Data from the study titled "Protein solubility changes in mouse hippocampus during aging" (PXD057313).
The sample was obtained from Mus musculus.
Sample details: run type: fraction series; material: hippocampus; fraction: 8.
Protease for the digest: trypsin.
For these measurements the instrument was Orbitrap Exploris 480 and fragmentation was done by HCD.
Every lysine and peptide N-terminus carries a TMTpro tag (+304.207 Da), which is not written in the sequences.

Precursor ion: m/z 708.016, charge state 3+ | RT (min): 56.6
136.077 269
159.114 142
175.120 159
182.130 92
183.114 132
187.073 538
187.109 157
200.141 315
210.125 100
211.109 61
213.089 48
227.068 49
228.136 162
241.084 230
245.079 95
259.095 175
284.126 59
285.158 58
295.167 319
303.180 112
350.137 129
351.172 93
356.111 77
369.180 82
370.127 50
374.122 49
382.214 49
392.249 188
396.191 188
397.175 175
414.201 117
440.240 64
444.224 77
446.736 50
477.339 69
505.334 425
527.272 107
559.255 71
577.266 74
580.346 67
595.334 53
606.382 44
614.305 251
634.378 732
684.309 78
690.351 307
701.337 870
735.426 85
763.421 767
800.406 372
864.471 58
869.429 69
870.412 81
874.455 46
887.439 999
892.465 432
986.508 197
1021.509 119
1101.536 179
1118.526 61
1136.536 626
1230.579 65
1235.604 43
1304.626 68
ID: SIEEEEDVSVSSSHQR, 0.99
PTMs: only the fixed ones
Calculated mass: 2121.0147 Da
Neutral mass: 2121.026 Da
Residues the ladder does not order: none
Fragment annotation:
| m/z | ion |
|---|---|
| 887.439 | y8 |
| 701.337 | y6 |
| 763.421 | b4 |
| 634.378 | b3 |
| 1136.536 | b7 |
| 892.465 | b5 |
| 505.334 | b2 |
| 800.406 | y7 |
| 614.305 | y5 |
| 241.084 | int(EE-H2O) |
| 986.508 | y9 |
| 392.249 | b1 |
| 1101.536 | y10 |
| 259.095 | int(EE) |
| 175.120 | y1 |
| 187.109 | int(VS) |
| 159.114 | int(VS-CO) |
| 1021.509 | b6 |
| 303.180 | y2 |
| 527.272 | y4 |
| 245.079 | int(ED) |
| 351.172 | y6^2 |
| 735.426 | a4 |
| 870.412 | y8-NH3 |
| 684.309 | y6-NH3 |
| 356.111 | int(EED-H2O) |
| 444.224 | y8^2 |
| 869.429 | y8-H2O |
| 477.339 | a2 |
| 1304.626 | b9-H2O |
| 1230.579 | y11 |
| 440.240 | y3 |
| 1118.526 | b7-H2O |
| 864.471 | a5 |
| 227.068 | int(ED-H2O) |
| 374.122 | int(EED) |
| 874.455 | b5-H2O |
| 606.382 | a3 |
| 1235.604 | b8 |